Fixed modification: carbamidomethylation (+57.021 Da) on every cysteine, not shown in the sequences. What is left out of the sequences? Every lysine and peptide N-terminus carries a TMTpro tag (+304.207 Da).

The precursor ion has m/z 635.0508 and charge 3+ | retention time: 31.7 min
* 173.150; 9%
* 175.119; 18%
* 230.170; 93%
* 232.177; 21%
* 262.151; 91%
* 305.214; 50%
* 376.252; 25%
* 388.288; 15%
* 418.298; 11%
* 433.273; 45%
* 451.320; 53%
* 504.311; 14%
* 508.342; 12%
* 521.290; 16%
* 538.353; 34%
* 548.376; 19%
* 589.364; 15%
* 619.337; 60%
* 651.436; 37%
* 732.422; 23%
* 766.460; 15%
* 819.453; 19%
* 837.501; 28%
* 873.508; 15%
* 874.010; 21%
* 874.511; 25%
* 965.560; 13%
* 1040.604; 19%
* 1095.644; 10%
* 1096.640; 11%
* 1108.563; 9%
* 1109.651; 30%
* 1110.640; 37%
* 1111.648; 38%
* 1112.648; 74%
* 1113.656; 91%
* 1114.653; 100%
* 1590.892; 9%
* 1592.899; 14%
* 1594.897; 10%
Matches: {"AIKEESEGK": "65%", "LEPSAAQLHLSK with an M+1 precursor": "10%"}
Measured neutral mass: 1902.131 Da
Assignments for the first candidate:
451.32 → y1
508.34 → y2
376.25 → b1
305.21 → tag ion

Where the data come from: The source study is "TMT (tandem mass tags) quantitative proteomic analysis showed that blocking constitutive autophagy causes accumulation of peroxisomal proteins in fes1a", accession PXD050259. Sample: Arabidopsis thaliana. Sample details: material: seedlings; medium: MS solid medium. Proteolysis: trypsin. Spectra from Q Exactive HF, fragmentation method HCD.